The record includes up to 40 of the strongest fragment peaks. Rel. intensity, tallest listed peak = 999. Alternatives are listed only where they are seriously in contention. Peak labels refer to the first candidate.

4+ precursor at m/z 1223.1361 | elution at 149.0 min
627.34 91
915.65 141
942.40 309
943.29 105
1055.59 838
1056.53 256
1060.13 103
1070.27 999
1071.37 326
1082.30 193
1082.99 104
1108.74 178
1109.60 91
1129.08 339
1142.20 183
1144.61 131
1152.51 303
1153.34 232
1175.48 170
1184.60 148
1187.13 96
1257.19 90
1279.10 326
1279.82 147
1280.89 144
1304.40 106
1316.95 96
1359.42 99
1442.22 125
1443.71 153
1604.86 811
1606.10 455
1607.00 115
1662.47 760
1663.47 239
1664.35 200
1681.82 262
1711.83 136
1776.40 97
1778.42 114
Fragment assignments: 1070.27: y25³⁺, 1055.59: b7, 1604.86: y25²⁺, 1662.47: y26²⁺, 1279.10: y31³⁺, 942.40: b6, 1152.51: b8, 1681.82: b13, 1056.53: b7 13C, 1153.34: b8 13C, 1108.74: y26³⁺, 1184.60: y28³⁺, 915.65: y11²⁺, 1711.83: y27²⁺, 1442.22: y23²⁺, 943.29: b6 13C, 1776.40: y28²⁺, 1316.95: y32³⁺
Candidate: [TMT6plex]-QVQDLELPSVEVDPC[Nethylmaleimide]GDAQAAAEGAVLGLYEYDDLK[TMT6plex]QK[TMT6plex]
Estimated probability: 0.90
Modifications: a TMT 6/10/11-plex tag on the N-terminus, N-ethylmaleimide on C15, a TMT 6/10/11-plex tag on K36 and a TMT 6/10/11-plex tag on K38
Molecular formula: C207[13C]12H345N48[15N]3O72S
Theoretical neutral mass: 4888.4937 Da
Protein match: Cytosol aminopeptidase (Lap3, Q9CPY7)
Residues: 131-168
Observed mass: 4888.515 Da

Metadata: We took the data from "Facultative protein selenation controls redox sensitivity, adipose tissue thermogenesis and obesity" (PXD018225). The sample was taken from Mus musculus. The enzyme used for digestion was trypsin. Run on LTQ Orbitrap Velos, fragmented with CID. Fragment masses are of low resolution, good to about 0.5 m/z.